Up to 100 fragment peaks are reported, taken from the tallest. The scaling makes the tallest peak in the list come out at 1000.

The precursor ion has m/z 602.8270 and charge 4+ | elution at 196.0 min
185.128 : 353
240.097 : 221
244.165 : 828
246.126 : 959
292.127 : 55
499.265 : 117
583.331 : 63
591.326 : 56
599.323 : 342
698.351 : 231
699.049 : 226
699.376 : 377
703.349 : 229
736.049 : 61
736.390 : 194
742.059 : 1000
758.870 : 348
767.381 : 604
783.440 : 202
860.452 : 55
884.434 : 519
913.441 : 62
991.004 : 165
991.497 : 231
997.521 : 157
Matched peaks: y2 +PK 244.17, y7 860.45, y10^2 +AHL 591.33, y13^2 +REV 783.44, y18^3 699.05, y19^3 +E 742.06, b2 +AI 185.13, y5-H2O 599.32
Sequences that fit:
* AIESITLDREVAHLKDELMPK 0.90
Mods: none | Monoisotopic mass: 2407.2781 Da | Mass error: +0.3 ppm | Bonds covered: 6 of 20 | Order not shown by the fragments: A1-I2, S4-D8, R9-V11, A12-L14, K15-M19, P20-K21

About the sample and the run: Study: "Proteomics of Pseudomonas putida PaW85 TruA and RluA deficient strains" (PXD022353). Sampled organism(s): Pseudomonas putida KT2440. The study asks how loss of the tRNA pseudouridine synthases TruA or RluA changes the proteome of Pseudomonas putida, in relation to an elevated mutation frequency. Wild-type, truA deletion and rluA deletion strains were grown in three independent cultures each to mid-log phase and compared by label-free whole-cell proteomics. Conditions of this sample: strain: PaW85 (KT2440 isogenic); material: whole cells; genotype: rluA deletion; medium: M9 glucose + casamino acids; time: mid-log phase. Proteolysis: trypsin. The mass spectrometer used for acquisition was LTQ Orbitrap XL.